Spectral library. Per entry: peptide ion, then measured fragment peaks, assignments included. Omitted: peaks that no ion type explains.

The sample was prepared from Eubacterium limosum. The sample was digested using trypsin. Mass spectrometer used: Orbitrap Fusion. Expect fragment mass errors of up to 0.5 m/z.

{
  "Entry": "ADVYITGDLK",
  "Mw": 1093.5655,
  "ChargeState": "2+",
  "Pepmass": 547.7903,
  "mass_to_charge": [810.5,809.6,792.5,663.3,647.3,646.4,562.3,538.6,533.4,512.3,455.0,449.4,431.2,421.3,286.2],
  "intensity": [24.7,47.6,6.1,5.8,5.0,35.8,16.0,75.2,23.4,100.0,10.0,7.6,8.1,7.0,9.0],
  "label": ["y7+i","y7","y7-NH3","b6","y6+i","y6","b5","precursor-H2O^2","y5","y9^2","y8^2","b4","b4-H2O","a4","b3"]
}
Assignment confidence: 0.99

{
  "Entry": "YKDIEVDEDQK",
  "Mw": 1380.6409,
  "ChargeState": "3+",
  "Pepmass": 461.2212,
  "mass_to_charge": [748.3,734.3,733.3,650.3,649.3,635.4,634.2,618.3,610.0,554.3,519.2,455.4,432.4,390.2,374.7,367.3,325.2,317.8,275.2,258.1],
  "intensity": [17.8,17.6,29.1,18.7,86.3,23.1,100.0,7.2,8.8,34.0,29.2,49.8,48.2,9.8,74.1,98.5,47.1,40.0,11.6,9.9],
  "label": ["b6","y6+i","y6","b5+i","b5","y5+i","y5","b10^2","y10^2","b9^2","y4","precursor-H2O^3","b7^2","y3","b6^2","y6^2","b5^2","y5^2","y2","y2-NH3"]
}
Assignment confidence: 0.99